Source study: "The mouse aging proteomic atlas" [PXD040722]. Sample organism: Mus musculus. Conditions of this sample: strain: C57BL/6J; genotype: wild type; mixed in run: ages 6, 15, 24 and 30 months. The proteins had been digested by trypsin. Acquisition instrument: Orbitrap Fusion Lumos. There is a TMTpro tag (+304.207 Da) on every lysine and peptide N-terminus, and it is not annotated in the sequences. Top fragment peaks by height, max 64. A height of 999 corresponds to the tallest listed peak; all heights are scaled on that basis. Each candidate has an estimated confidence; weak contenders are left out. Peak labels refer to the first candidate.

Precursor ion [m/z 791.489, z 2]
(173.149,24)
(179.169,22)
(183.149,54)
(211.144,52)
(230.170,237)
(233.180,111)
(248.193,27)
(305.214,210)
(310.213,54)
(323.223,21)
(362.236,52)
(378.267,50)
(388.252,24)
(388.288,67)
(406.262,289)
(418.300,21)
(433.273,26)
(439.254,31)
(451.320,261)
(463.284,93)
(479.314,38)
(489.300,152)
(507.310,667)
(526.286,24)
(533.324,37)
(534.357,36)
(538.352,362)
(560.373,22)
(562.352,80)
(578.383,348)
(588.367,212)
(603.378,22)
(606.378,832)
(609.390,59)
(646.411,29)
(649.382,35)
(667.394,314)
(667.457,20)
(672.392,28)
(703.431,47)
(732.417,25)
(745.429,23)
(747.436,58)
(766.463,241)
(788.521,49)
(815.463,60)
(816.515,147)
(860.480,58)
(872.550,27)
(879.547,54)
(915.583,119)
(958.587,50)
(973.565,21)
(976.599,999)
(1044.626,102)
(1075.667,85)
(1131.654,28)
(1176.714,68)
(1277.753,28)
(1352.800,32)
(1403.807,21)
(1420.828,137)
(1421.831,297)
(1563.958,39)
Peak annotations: y1 +K at 451.320, y2 +S at 538.352, y3 +E at 667.394, y4 +V at 766.463, y5 +I at 879.547, y6 +P at 976.599, y7 +V at 1075.667, y8 +T at 1176.714, b1 +T at 406.262, b2 +T at 507.310, b3 +V at 606.378, b4 +P at 703.431, b5 +I at 816.515, b6 +V at 915.583, b7 +E at 1044.626, b8 +S at 1131.654, y3-18 at 649.382, y6-18 at 958.587, b2-18 at 489.300, b3-18 at 588.367, a1 at 378.267, a2 at 479.314, a3 at 578.383, a5 at 788.521, internal PI-28 at 183.149, internal PI at 211.144, internal VPI at 310.213, internal PIVE at 439.254, internal PIVES at 526.286, intact tag at 305.214
First choice: TTVPIVESK
Confidence: confident, 99%
Calculated monoisotopic mass: 1580.9635 Da
Intensity explained: 76%
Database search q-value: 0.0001
Protein's organism: Mus musculus
Neutral mass: 1580.963 Da